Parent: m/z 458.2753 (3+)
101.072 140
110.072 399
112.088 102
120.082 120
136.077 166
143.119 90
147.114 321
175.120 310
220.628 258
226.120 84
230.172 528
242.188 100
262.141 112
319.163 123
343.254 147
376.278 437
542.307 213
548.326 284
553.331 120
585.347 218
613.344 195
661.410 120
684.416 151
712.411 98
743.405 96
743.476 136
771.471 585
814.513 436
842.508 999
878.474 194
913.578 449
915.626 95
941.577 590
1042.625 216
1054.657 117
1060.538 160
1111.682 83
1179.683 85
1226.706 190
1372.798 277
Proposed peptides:
1. RGTVQAVLGDK(+229.16) [firm, 99%]
PTMs: a TMT 6/10/11-plex tag on K11
Formula: C56[13C]4H106N17[15N]O18
Calculated mass: 1371.8037 Da
Precursor mass error: +0.3 ppm
Explained intensity: 26%
Bond coverage: 5 of 10
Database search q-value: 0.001
Residues the ladder does not order: R1-Q5, G9-D10
Peak labels:
376.278,y1
548.326,y3
661.410,y4
542.307,b5
613.344,b6
712.411,b7
585.347,a6
684.416,a7
101.072,immonium Q
112.088,immonium R-17
230.172,tag ion

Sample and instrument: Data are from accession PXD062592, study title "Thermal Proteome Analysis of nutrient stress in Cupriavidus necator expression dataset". Source organism: Cupriavidus necator H16. Sample conditions: strain: H16; material: cells. Enzyme used for proteolysis: trypsin. Measured on Q Exactive. Where isotope peaks gave a fragment's charge, it was converted to its singly charged m/z.